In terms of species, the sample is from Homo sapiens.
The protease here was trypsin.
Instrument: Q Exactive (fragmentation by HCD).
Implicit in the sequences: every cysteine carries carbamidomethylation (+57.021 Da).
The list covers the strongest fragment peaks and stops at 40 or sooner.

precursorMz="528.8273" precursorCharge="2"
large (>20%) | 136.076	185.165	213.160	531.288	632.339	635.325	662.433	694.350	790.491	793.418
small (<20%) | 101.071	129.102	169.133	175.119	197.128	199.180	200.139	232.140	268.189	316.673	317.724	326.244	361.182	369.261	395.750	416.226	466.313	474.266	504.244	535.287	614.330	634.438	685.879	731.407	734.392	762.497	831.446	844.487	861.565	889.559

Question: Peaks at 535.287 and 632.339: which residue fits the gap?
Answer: The two peaks differ by 97.052; this matches proline (P), residue mass 97.053.

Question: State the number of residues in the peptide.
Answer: Residues: 9.

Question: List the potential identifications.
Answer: IVLVPPYQK (99%)

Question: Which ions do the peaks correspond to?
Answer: 101.07: imm. Q | 129.10: y1-18 | 136.08: imm. Y | 185.17: a2 | 213.16: b2 | 316.67: y5(2+) | 326.24: b3 | 535.29: y4 | 632.34: y5 | 731.41: y6 | 844.49: y7

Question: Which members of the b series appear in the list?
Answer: b2 and b3.